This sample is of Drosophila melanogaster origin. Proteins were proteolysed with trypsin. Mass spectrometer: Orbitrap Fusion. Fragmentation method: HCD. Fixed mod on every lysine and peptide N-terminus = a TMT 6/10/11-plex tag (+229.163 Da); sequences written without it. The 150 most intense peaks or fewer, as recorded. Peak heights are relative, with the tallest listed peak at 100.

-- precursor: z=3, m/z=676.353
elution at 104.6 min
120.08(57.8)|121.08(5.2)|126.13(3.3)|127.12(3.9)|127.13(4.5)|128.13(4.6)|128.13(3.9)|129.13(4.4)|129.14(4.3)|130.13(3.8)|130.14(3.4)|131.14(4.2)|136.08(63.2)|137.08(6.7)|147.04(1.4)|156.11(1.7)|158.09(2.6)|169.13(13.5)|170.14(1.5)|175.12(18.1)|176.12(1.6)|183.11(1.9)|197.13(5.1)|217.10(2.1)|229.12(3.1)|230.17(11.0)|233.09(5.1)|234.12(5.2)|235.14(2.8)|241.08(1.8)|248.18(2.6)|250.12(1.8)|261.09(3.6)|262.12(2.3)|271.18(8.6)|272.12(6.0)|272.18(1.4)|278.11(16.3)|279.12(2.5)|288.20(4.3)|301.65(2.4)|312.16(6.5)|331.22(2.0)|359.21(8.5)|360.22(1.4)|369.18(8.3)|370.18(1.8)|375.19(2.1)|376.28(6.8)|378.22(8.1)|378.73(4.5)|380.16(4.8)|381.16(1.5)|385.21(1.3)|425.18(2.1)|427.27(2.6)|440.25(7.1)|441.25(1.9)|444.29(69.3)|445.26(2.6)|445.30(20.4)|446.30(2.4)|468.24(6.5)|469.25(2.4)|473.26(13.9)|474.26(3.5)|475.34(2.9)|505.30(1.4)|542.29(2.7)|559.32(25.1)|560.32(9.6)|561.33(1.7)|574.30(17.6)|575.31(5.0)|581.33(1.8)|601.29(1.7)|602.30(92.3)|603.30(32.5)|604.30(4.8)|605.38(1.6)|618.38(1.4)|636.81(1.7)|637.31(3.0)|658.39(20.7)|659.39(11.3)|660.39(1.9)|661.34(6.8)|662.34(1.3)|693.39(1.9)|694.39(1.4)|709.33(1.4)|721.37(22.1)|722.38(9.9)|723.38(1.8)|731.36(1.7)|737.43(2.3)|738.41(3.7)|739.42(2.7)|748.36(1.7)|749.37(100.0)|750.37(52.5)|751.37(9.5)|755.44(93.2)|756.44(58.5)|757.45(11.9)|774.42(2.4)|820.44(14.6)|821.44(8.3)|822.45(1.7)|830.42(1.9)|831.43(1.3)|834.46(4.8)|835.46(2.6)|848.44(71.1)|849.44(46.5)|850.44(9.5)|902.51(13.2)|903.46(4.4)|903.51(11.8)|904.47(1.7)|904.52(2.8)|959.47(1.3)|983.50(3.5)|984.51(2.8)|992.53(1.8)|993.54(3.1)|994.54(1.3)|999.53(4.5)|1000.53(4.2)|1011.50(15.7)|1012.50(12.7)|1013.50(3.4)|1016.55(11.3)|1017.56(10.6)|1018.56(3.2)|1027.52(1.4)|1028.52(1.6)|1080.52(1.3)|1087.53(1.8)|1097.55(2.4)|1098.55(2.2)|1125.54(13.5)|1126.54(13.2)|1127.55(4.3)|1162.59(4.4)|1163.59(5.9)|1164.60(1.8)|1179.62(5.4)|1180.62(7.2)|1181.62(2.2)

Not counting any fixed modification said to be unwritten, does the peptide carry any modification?
None to report.

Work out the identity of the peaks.
F immonium	120.08
F immonium+i	121.08
reporter ion	126.13
reporter ion	127.12
reporter ion	127.13
reporter ion	128.13
reporter ion	128.13
reporter ion	129.13
reporter ion	129.14
reporter ion	130.13
reporter ion	130.14
reporter ion	131.14
Y immonium	136.08
Y immonium+i	137.08
y1-NH3	158.09
int PV-CO	169.13
int PV-CO+i	170.14
y1	175.12
y1+i	176.12
int PV	197.13
whole tag	230.17
int NF-CO	234.12
int YN-CO	250.12
int NF	262.12
y2-NH3	271.18
int VDG	272.12
y2-NH3+i	272.18
int YN	278.11
int YN+i	279.12
y2	288.20
int PVD	312.16
a1	331.22
b1	359.21
b1+i	360.22
int PVDG	369.18
int PVDG+i	370.18
y7²⁺	378.22
y7²⁺+i	378.73
int DGVI	385.21
int YNF	425.18
y4-NH3	427.27
y4	444.29
a2	445.26
y4+i	445.30
y4+2i	446.30
int PVDGV	468.24
int PVDGV+i	469.25
b2	473.26
b2+i	474.26
y5-NH3	542.29
y5	559.32
y5+i	560.32
y5+2i	561.33
a3	574.30
a3+i	575.31
int PVDGVI	581.33
b3	602.30
b3+i	603.30
b3+2i	604.30
y6	658.39
y6+i	659.39
y6+2i	660.39
a4	721.37
a4+i	722.38
a4+2i	723.38
b4-H2O	731.36
y7-H2O	737.43
y7-NH3	738.41
y7-NH3+i	739.42
b4	749.37
b4+i	750.37
b4+2i	751.37
y7	755.44
y7+i	756.44
y7+2i	757.45
a5	820.44
a5+i	821.44
a5+2i	822.45
b5-H2O	830.42
b5-H2O+i	831.43
b5	848.44
b5+i	849.44
b5+2i	850.44
y8	902.51
y8+i	903.51
y8+2i	904.52
a6	983.50
a6+i	984.51
y9-NH3	999.53
y9-NH3+i	1000.53
b6	1011.50
b6+i	1012.50
b6+2i	1013.50
y9	1016.55
y9+i	1017.56
y9+2i	1018.56
a7	1097.55
a7+i	1098.55
b7	1125.54
b7+i	1126.54
b7+2i	1127.55
y10-NH3	1162.59
y10-NH3+i	1163.59
y10-NH3+2i	1164.60
y10	1179.62
y10+i	1180.62
y10+2i	1181.62

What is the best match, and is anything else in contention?
ENEFVYNFPVDGVIR (prob. 0.99)

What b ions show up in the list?
b1, b2, b3, b4, b5, b6 and b7.

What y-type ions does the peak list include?
y1, y2, y4, y5, y6, y7, y8, y9 and y10.